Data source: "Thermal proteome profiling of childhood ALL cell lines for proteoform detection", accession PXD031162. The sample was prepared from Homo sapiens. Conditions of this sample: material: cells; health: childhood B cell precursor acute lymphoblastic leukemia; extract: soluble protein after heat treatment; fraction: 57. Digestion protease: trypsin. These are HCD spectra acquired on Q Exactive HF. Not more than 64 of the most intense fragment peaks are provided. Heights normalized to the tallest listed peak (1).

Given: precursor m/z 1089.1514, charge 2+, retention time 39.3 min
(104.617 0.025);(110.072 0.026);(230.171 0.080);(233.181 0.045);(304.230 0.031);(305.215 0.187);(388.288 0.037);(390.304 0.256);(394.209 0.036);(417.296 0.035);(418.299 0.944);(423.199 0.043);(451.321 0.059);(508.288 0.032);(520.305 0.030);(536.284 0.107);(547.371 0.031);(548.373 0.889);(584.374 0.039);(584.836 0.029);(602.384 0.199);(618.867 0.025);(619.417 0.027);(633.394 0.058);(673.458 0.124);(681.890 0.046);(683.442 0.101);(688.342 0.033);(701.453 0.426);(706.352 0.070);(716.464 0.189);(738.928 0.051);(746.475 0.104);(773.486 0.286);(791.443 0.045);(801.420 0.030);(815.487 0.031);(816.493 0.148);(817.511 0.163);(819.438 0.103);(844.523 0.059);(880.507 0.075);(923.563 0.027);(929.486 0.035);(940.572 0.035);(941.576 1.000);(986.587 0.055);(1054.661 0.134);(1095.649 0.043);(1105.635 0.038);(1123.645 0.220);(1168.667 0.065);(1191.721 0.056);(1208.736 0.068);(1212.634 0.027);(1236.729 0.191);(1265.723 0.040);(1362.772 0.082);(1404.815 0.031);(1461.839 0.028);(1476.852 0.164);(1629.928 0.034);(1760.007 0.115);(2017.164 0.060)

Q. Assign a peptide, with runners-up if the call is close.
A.
1. [+304.2071]-LPSVPSTHLPAGPAPK[+304.2071] - 99%

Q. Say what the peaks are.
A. 941.58 y7, 418.30 b1, 548.37 y2, 701.45 b4, 773.49 y5, 390.30 a1, 1123.65 b8, 602.38 b3, 1236.73 b9, 716.46 y4, 305.22 whole tag, 1476.85 y12, 1054.66 y8, 673.46 a4, 1760.01 y15, 536.28 int(PSTHL), 683.44 b4-H2O, 1362.77 y11-NH3, 880.51 y15(2+), 1208.74 a9, 451.32 y1, 844.52 y6, 1191.72 y9, 986.59 b7, 738.93 y12(2+), 681.89 y11-NH3(2+), 1095.65 a8, 423.20 int(PSTH), 584.37 b3-H2O, 1105.64 b8-H2O, 394.21 int(PAGPA), 1629.93 b14, 1404.82 b11, 1461.84 b12, 619.42 y3, 110.07 imm H, 618.87 b9(2+)
Likely interfering peptide: [+304.2071]-SQLLAPPPPSAPPGNK[+304.2071] (2+), giving 520.31 b2, 633.39 b3, 746.48 b4, 816.49 y5, 817.51 b5, 1168.67 y9, 1265.72 y10